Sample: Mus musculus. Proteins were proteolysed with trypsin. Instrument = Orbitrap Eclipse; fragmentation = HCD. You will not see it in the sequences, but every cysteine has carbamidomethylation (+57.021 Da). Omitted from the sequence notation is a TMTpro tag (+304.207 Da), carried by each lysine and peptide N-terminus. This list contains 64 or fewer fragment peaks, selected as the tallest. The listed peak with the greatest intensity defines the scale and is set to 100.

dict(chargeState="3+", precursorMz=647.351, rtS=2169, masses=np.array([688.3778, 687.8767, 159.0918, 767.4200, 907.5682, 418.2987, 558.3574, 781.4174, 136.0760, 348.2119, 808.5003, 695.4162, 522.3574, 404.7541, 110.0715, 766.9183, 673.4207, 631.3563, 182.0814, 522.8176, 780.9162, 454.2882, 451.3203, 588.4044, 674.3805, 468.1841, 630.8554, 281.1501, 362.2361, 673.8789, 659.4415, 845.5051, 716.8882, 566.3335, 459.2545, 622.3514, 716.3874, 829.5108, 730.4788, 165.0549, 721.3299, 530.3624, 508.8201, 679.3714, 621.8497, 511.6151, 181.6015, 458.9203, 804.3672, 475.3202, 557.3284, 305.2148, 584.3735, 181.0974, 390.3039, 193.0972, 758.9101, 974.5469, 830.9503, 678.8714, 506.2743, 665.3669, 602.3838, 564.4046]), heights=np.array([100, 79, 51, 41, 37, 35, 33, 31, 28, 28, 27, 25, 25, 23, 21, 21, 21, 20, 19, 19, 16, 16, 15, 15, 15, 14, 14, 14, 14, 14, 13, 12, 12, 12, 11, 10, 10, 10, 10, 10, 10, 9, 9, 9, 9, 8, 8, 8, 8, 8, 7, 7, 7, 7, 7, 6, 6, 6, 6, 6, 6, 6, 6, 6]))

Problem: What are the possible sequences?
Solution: GPVHLVHSENWVVY (prob. 99%)

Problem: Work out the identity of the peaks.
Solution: 110.0715 immonium H | 136.0760 immonium Y | 159.0918 immonium W | 182.0814 y1+ | 281.1501 y2+ | 305.2148 intact tag | 348.2119 b4++ | 362.2361 b1+ | 404.7541 b5++ | 454.2882 b6++ | 468.1841 internal HSEN | 522.8176 b7++ | 530.3624 a3+ | 557.3284 b8-H2O++ | 558.3574 b3+ | 566.3335 b8++ | 621.8497 b9-H2O++ | 622.3514 b9-H2O++ M+1 | 630.8554 b9++ | 631.3563 b9++ M+1 | 678.8714 b10-H2O++ | 679.3714 b10-H2O++ M+1 | 687.8767 b10++ | 688.3778 b10++ M+1 | 695.4162 b4+ | 780.9162 b11++ | 808.5003 b5+ | 907.5682 b6+

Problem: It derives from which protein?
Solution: ER membrane protein complex subunit 1 (Emc1, Q8C7X2), residues 784 to 797.

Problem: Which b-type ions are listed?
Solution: b1, b3, b4, b5, b6, b7, b8, b9, b10 and b11.

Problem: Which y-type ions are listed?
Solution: y1 and y2.